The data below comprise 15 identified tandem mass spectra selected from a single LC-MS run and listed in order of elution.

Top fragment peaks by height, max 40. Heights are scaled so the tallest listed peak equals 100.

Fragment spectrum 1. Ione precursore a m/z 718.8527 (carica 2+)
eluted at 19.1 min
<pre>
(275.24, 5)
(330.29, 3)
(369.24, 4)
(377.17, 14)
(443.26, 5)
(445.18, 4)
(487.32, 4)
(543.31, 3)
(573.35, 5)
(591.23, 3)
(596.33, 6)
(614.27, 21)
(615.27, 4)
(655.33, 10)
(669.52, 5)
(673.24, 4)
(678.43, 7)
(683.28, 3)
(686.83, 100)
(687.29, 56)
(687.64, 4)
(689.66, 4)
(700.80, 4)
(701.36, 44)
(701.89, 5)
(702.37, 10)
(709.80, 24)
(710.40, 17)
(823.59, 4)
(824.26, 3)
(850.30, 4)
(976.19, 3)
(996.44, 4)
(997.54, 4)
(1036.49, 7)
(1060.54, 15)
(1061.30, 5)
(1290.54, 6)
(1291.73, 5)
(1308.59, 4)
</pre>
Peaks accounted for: 377.17 -> y3; 1036.49 -> y9; 669.52 -> y12++; 614.27 -> b6; 1060.54 -> b10; 1290.54 -> b12; 596.33 -> b6-H2O; 709.80 -> prec-H2O++; 615.27 -> b6 iso1; 1291.73 -> b12 iso1
Top hit: VSTLGRPM[Oxidation]SDTEK
Confidence: fairly high
Theoretical neutral mass: 1435.6977 Da
Precursor error: -4.8 ppm
From protein: Adenosylhomocysteinase (AB1Y20_002064, A0AB34J6W0)
Organism: Prymnesium parvum
Order not fixed by the main ion series: S2-L4, G5-R6, P7-D10, T11-E12

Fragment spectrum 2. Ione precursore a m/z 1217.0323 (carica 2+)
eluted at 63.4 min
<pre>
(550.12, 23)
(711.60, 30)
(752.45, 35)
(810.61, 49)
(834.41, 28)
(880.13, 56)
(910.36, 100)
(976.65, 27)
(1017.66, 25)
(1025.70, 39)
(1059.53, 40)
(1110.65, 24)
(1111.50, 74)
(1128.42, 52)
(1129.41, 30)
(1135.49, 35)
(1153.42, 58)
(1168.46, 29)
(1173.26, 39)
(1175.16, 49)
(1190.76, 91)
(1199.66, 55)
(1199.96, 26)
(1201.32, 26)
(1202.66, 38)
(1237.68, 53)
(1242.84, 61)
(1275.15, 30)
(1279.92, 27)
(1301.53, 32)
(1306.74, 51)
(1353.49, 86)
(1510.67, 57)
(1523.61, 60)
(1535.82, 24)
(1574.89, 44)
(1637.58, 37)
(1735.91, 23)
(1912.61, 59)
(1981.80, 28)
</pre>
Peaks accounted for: 752.45 -> y7; 910.36 -> y9; 1128.42 -> y11; 1510.67 -> y15; 1981.80 -> y19; 1523.61 -> b13; 1111.50 -> y11-NH3; 550.12 -> b4-NH3; 1129.41 -> y11 iso1
Top hit: WHQDNQNGPIDAFGTTESSSNK
Confidence: fairly high
Theoretical neutral mass: 2432.0629 Da
Precursor error: -5.3 ppm
From protein: Phytanoyl-CoA dioxygenase (AB1Y20_022965, A0AB34JEU7)
Organism: Prymnesium parvum
Order not fixed by the main ion series: W1-Q3, D4-N7, G8-D11, A12-F13, G14-T15, T16-K22

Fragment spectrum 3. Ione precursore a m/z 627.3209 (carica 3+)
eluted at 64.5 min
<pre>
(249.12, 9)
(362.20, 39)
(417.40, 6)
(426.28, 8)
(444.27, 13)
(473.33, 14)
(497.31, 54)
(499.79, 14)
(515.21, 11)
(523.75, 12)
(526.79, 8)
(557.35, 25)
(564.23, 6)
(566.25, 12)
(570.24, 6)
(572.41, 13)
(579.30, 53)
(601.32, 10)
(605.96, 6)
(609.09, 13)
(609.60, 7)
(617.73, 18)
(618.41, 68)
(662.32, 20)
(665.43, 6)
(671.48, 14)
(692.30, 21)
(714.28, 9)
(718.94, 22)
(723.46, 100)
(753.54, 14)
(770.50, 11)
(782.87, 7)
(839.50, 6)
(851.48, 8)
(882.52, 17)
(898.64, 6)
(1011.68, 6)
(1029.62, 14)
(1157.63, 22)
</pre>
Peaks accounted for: 497.31 -> y5; 249.12 -> y5++; 723.46 -> y7; 362.20 -> y7++; 851.48 -> y8; 499.79 -> y9++; 564.23 -> y10++; 662.32 -> y12++; 718.94 -> y13++; 782.87 -> y14++; 839.50 -> y15++; 444.27 -> b4; 557.35 -> b5; 753.54 -> b7; 882.52 -> b8; 1029.62 -> b9; 515.21 -> b9++; 1157.63 -> b10; 579.30 -> b10++; 692.30 -> b12++; 417.40 -> y8-H2O++; 1011.68 -> b9-H2O; 570.24 -> b10-H2O++; 426.28 -> y8++ or b4-H2O
Top hit: SDLKLPVEM[Oxidation]QPEPPGAR
Confidence: high
Theoretical neutral mass: 1878.9509 Da
Precursor error: -5.4 ppm
From protein: Translation initiation factor 5A C-terminal domain-containing protein (AB1Y20_016830, A0AB34IC86)
Organism: Prymnesium parvum
Order not fixed by the main ion series: S1-D2, P6-V7, P11-E12, P13-R17

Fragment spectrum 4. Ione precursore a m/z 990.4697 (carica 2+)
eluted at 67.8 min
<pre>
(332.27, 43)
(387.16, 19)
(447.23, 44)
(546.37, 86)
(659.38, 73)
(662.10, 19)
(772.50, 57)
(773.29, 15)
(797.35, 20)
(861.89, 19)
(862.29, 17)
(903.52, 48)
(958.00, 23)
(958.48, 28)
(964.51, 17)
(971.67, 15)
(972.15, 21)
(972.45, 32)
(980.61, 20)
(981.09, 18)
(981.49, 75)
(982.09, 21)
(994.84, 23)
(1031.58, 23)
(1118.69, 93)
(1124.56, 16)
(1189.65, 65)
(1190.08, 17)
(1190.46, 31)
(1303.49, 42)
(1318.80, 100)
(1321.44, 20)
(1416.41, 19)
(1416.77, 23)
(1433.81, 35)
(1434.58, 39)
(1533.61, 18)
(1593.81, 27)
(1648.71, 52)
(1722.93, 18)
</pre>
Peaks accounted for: 332.27 -> y3; 447.23 -> y4; 546.37 -> y5; 659.38 -> y6; 772.50 -> y7; 903.52 -> y8; 1031.58 -> y9; 1118.69 -> y10; 1189.65 -> y11; 1318.80 -> y12; 1433.81 -> y13; 1593.81 -> y14; 797.35 -> y14++; 1722.93 -> y15; 861.89 -> y15++; 387.16 -> b4; 662.10 -> b6; 862.29 -> b8; 1321.44 -> b12; 1434.58 -> b13; 1533.61 -> b14; 1648.71 -> b15; 1303.49 -> b12-H2O; 981.49 -> prec-H2O++
Top hit: GTVEC[Carbamidomethyl]DEASQMLIVDGKK
Confidence: high
Theoretical neutral mass: 1978.9340 Da
Precursor error: -4.6 ppm
Order not fixed by the main ion series: G1-V3, G16-K18

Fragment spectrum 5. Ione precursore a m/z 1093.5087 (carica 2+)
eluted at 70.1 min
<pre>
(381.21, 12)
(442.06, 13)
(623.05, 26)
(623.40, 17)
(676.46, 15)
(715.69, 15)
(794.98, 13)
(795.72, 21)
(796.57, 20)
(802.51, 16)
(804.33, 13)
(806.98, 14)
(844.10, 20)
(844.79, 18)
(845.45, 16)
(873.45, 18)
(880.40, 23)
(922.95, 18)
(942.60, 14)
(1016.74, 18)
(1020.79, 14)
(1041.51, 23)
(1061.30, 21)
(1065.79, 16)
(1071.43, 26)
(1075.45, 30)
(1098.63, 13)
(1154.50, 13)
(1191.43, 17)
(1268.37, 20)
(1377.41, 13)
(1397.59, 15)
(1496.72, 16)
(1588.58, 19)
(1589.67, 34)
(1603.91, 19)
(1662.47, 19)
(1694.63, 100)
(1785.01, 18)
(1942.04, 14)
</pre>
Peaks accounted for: 804.33 -> y7; 1694.63 -> y15; 1268.37 -> b11; 1020.79 -> b18++; 676.46 -> b6 or y6
Top hit: LHIQPSSMENMNQADTLEK
Confidence: fairly high
Theoretical neutral mass: 2185.0144 Da
Precursor error: -5.3 ppm
From protein: Histone deacetylase (AB1Y20_019297, A0AB34JU83)
Organism: Prymnesium parvum
Order not fixed by the main ion series: L1-Q4, P5-M11, Q13-E18

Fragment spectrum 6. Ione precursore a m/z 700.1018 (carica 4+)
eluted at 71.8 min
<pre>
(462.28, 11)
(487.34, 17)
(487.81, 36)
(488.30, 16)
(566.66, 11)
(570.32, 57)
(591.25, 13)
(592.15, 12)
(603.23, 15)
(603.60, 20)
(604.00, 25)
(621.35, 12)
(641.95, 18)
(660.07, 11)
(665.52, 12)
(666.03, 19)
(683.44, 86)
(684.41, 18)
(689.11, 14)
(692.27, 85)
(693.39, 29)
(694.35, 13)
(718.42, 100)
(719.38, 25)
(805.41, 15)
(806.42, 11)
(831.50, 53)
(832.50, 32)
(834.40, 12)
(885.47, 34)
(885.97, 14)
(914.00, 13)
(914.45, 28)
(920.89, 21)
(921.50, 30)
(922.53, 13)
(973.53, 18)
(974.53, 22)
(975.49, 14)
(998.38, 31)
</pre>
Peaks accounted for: 462.28 -> y4; 591.25 -> y5; 692.27 -> y6; 805.41 -> y7; 973.53 -> y9; 487.34 -> y9++; 921.50 -> b8; 834.40 -> b15++; 693.39 -> y6 iso1; 922.53 -> b8 iso1
Top hit: IFLHHSSVPYTESPATGPAITESEVK
Confidence: fairly high
Theoretical neutral mass: 2796.3970 Da
Precursor error: -6.8 ppm
From protein: Uncharacterized protein (AB1Y20_011375, A0AB34IPZ0)
Organism: Prymnesium parvum
Order not fixed by the main ion series: I1-V8, P9-A15, T16-G17, P18-A19, S23-K26

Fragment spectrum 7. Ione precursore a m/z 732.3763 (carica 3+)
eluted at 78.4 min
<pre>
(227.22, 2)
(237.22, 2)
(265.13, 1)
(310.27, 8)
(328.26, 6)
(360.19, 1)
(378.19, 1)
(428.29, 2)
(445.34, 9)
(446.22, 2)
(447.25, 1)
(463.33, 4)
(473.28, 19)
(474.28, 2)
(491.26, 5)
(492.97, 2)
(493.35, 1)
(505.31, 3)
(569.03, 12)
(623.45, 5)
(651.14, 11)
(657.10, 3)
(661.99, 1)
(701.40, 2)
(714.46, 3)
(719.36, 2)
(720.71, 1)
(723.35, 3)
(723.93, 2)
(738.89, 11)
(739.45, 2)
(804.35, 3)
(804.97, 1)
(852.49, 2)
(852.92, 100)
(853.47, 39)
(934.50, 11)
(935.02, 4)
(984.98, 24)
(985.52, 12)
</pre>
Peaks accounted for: 505.31 -> y9++; 428.29 -> y12+++; 738.89 -> y14++; 804.35 -> y15++; 852.92 -> y16++; 569.03 -> y16+++; 623.45 -> y17+++; 984.98 -> y18++; 657.10 -> y18+++; 227.22 -> b2; 328.26 -> b3; 491.26 -> b4; 719.36 -> b6; 651.14 -> y18-H2O+++; 310.27 -> b3-H2O; 473.28 -> b4-H2O; 463.33 -> a4; 934.50 -> y17++ or y8-H2O; 474.28 -> b4-H2O iso1
Top hit: LLTYPMPPASDGHAQQVLTR
Confidence: fairly high
Theoretical neutral mass: 2194.1205 Da
Precursor error: -6.1 ppm
From protein: V-type proton ATPase subunit H (AB1Y20_004978, A0AB34J4X6)
Organism: Prymnesium parvum
Order not fixed by the main ion series: A9-D11, G12-R20

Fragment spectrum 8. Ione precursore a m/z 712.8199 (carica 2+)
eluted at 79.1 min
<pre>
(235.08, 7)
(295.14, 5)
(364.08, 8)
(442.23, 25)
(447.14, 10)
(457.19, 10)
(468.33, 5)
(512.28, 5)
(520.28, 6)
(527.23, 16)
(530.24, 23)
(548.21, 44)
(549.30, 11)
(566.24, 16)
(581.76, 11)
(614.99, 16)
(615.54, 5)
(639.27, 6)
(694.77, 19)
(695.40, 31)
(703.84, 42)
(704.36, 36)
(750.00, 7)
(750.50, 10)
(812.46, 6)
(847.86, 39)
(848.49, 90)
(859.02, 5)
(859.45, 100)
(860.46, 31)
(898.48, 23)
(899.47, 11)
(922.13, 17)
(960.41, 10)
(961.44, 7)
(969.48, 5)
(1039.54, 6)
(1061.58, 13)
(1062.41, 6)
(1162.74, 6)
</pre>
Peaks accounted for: 457.19 -> y3; 859.45 -> y7; 960.41 -> y8; 1061.58 -> y9; 581.76 -> y10++; 364.08 -> b3; 566.24 -> b5; 447.14 -> b4-H2O; 548.21 -> b5-H2O; 235.08 -> a2; 703.84 -> prec-H2O++; 549.30 -> b5-H2O iso1; 860.46 -> y7 iso1; 961.44 -> y8 iso1; 1062.41 -> y9 iso1
Top hit: DFTTTPTGFM[Oxidation]YK
Confidence: fairly high
Theoretical neutral mass: 1423.6330 Da
Precursor error: -5.4 ppm
From protein: peptidylprolyl isomerase (AB1Y20_008187, A0AB34ITH6)
Organism: Prymnesium parvum
Order not fixed by the main ion series: D1-F2, P6-F9, M10-K12

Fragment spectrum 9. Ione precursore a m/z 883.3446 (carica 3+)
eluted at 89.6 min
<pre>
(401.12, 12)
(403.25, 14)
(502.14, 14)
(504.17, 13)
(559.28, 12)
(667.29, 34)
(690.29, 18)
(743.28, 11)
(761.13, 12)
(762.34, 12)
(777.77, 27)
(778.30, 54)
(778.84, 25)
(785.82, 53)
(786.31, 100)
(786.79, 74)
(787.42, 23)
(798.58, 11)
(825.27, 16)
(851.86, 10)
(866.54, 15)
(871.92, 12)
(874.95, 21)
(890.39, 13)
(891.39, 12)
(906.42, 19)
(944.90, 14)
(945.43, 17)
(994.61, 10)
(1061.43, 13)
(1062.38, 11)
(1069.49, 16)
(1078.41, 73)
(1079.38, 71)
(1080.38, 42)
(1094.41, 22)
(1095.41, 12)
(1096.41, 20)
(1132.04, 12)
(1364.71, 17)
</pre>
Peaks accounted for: 504.17 -> y4; 667.29 -> y5; 1069.49 -> y9; 786.31 -> y13++; 559.28 -> b6; 690.29 -> b7; 890.39 -> b9; 1078.41 -> b11; 743.28 -> b8-H2O
Top hit: ASPMGDMAEGMPDC[Carbamidomethyl]EGPTM[Oxidation]YDLEK
Confidence: fairly high
Theoretical neutral mass: 2647.0256 Da
Precursor error: -5.2 ppm
From protein: Uncharacterized protein (AB1Y20_000961, A0AB34KAM7)
Organism: Prymnesium parvum
Order not fixed by the main ion series: A1-D6, A8-E9, G10-M11, P12-E15, G16-M19, D21-K24

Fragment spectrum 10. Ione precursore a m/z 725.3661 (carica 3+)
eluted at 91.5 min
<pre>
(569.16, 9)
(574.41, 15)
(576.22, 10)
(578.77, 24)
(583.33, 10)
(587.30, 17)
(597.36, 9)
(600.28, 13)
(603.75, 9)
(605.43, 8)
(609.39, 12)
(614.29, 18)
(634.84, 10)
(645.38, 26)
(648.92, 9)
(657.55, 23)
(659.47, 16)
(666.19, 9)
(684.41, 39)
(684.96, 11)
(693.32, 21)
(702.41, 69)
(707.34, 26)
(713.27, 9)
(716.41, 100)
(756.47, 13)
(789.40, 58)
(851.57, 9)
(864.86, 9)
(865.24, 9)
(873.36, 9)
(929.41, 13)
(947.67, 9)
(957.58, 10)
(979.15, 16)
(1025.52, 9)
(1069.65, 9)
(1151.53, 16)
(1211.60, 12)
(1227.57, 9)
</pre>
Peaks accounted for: 574.41 -> y6; 645.38 -> y7; 702.41 -> y8; 789.40 -> y9; 609.39 -> y14++; 587.30 -> b6; 716.41 -> b7; 957.58 -> b9; 578.77 -> b11++; 1227.57 -> b12; 614.29 -> b12++; 693.32 -> b14++; 979.15 -> b21++; 605.43 -> b12-H2O++; 648.92 -> b13-H2O++; 756.47 -> b16-H2O++; 684.41 -> b14-H2O++ or y8-H2O
Top hit: VSEISAELQQAASASGADAAVAK
Confidence: fairly high
Theoretical neutral mass: 2173.0863 Da
Precursor error: -4.5 ppm
From protein: NEDD8-activating enzyme E1 regulatory subunit (AB1Y20_016457, A0AB34IGT7)
Organism: Prymnesium parvum
Order not fixed by the main ion series: V1-A6, L8-Q9, Q10-A11, S13-A14, D18-V21, A22-K23

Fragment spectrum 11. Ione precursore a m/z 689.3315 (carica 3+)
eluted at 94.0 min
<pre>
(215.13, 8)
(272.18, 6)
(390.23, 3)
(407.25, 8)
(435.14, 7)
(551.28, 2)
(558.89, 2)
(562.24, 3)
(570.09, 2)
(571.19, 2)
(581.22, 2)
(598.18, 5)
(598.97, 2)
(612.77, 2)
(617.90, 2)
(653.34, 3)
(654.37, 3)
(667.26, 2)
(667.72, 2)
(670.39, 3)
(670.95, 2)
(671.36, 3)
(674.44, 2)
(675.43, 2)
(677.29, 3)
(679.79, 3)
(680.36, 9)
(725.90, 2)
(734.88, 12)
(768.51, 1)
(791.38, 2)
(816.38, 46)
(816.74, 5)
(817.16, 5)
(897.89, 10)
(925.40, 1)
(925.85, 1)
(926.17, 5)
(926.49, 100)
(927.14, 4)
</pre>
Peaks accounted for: 562.24 -> y10++; 670.39 -> y12++; 816.38 -> y14++; 897.89 -> y15++; 926.49 -> y16++; 215.13 -> b2; 272.18 -> b3; 435.14 -> b4; 598.18 -> b5; 677.29 -> b12++; 407.25 -> a4
Top hit: DVGYYEDTPLSLNHALMK
Confidence: fairly high
Theoretical neutral mass: 2064.9826 Da
Precursor error: -4.8 ppm
From protein: NADH dehydrogenase [ubiquinone] 1 alpha subcomplex subunit 7 (AB1Y20_020579, A0AB34JUZ7)
Organism: Prymnesium parvum
Order not fixed by the main ion series: D1-V2, D7-T8, P9-L12, N13-K18

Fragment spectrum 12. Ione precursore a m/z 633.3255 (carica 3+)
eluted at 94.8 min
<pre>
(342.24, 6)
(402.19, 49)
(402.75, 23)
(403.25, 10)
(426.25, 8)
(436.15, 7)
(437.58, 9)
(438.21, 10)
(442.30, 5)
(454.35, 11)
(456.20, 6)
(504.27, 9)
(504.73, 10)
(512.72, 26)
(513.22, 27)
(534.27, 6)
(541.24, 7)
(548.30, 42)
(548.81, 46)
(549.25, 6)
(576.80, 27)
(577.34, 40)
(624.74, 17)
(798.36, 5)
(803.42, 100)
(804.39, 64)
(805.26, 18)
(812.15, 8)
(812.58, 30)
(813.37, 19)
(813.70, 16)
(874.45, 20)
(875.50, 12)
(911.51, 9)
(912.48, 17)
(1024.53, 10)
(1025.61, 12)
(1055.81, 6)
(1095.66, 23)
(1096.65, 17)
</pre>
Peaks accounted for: 403.25 -> y3; 534.27 -> y4; 803.42 -> y7; 402.19 -> y7++; 874.45 -> y8; 438.21 -> y8++; 442.30 -> b4; 541.24 -> b5; 798.36 -> b7; 911.51 -> b8; 456.20 -> b8++; 1024.53 -> b9; 512.72 -> b9++; 1095.66 -> b10; 548.30 -> b10++; 812.58 -> b15++; 804.39 -> y7 iso1; 875.50 -> y8 iso1; 1096.65 -> b10 iso1
Top hit: VNEVVEQLLAPGDMQQK
Confidence: high
Theoretical neutral mass: 1896.9615 Da
Precursor error: -3.6 ppm
From protein: Uncharacterized protein (AB1Y20_020885, A0AB34JUU1)
Organism: Prymnesium parvum
Order not fixed by the main ion series: V1-V4, E6-Q7, P11-D13, Q16-K17

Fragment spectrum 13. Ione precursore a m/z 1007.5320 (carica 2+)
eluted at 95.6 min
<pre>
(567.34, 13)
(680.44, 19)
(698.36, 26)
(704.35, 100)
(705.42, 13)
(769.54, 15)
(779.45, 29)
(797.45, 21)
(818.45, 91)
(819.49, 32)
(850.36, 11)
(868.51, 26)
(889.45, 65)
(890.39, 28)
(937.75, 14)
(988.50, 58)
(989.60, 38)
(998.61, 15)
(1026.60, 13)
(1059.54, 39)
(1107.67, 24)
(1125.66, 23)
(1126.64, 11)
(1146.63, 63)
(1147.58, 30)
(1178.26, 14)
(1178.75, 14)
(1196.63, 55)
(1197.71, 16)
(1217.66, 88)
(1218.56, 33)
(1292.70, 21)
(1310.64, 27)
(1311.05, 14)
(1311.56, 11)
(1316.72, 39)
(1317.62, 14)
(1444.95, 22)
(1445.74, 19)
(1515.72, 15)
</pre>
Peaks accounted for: 704.35 -> y6; 818.45 -> y7; 889.45 -> y8; 988.50 -> y9; 1059.54 -> y10; 1146.63 -> y11; 1217.66 -> y12; 1316.72 -> y13; 1515.72 -> y16; 698.36 -> b9; 797.45 -> b10; 868.51 -> b11; 1026.60 -> b13; 1125.66 -> b14; 1196.63 -> b15; 1310.64 -> b16; 680.44 -> b9-H2O; 779.45 -> b10-H2O; 1107.67 -> b14-H2O; 1178.75 -> b15-H2O; 1292.70 -> b16-H2O; 769.54 -> a10; 705.42 -> y6 iso1; 819.49 -> y7 iso1; 890.39 -> y8 iso1; 989.60 -> y9 iso1; 1126.64 -> b14 iso1; 1147.58 -> y11 iso1; 1197.71 -> b15 iso1; 1218.56 -> y12 iso1; 1317.62 -> y13 iso1
Top hit: IVAGGTAGAVASAVANPTDLMK
Confidence: fairly high
Theoretical neutral mass: 2013.0565 Da
Precursor error: -3.5 ppm
From protein: Uncharacterized protein (AB1Y20_004965, A0AB34J4K9)
Organism: Prymnesium parvum
Order not fixed by the main ion series: I1-T6, A7-A9, P17-K22

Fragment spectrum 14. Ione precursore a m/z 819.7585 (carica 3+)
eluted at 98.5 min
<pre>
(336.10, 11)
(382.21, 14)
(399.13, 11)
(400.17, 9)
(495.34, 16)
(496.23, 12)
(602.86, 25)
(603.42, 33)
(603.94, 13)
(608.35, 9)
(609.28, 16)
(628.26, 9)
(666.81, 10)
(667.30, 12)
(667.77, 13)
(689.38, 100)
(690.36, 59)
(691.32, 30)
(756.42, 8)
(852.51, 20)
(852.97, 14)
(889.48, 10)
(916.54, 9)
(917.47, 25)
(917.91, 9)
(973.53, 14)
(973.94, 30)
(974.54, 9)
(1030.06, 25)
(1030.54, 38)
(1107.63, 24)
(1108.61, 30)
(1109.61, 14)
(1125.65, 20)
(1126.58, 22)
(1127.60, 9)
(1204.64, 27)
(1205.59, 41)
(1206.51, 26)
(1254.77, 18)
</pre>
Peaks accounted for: 689.38 -> y6; 889.48 -> y8; 1204.64 -> y11; 602.86 -> y11++; 916.54 -> y17++; 1125.65 -> b11; 382.21 -> b4-H2O; 495.34 -> b5-H2O; 608.35 -> b6-H2O; 609.28 -> b6-NH3; 666.81 -> y12++ or b13-H2O++; 1107.63 -> y10 or y21++
Top hit: ENGVLLEGSLLKPSMTVPGVEC[Carbamidomethyl]K
Confidence: fairly high
Theoretical neutral mass: 2456.2655 Da
Precursor error: -4.8 ppm
From protein: Fructose-bisphosphate aldolase (AB1Y20_009812, A0AB34K5M0)
Organism: Prymnesium parvum
Order not fixed by the main ion series: E1-L6, E7-L11, P13-M15, T16-V17, P18-K23

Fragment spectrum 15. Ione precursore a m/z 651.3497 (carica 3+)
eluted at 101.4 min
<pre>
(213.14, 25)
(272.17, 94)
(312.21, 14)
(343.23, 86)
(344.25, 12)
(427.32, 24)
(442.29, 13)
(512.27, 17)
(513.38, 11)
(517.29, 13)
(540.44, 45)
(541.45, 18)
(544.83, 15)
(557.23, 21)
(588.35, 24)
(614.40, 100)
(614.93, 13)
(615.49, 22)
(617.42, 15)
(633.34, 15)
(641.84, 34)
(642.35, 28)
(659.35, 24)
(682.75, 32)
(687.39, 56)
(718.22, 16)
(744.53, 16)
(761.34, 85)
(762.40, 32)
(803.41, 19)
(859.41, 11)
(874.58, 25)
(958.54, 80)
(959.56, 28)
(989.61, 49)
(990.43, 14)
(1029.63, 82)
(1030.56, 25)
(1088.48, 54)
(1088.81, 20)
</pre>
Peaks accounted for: 517.29 -> y5; 588.35 -> y6; 659.35 -> y7; 343.23 -> b3; 682.75 -> b14++; 718.22 -> b15++; 803.41 -> b17++; 642.35 -> y7-NH3; 213.14 -> b2-NH3; 761.34 -> b7-H2O; 762.40 -> b7-H2O iso1
Top hit: TQLEPLPSDGAALAAAVTAR
Confidence: fairly high
Theoretical neutral mass: 1951.0375 Da
Precursor error: -5.2 ppm
From protein: Nuclear pore complex protein (AB1Y20_014351, A0AB34IFZ5)
Organism: Prymnesium parvum
Order not fixed by the main ion series: T1-L3, E4-L13, A16-V17, T18-R20

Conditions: The sample originates from Prymnesium parvum. The sample: strain: 12B1; material: lyophilized cell pellet; extract: tryptic peptides (urea/SDS lysate). Protein cleavage by trypsin. The measurements used Orbitrap Fusion as the mass spectrometer and CID for fragmentation. Low-resolution MS/MS; allow 0.5 m/z on fragment masses.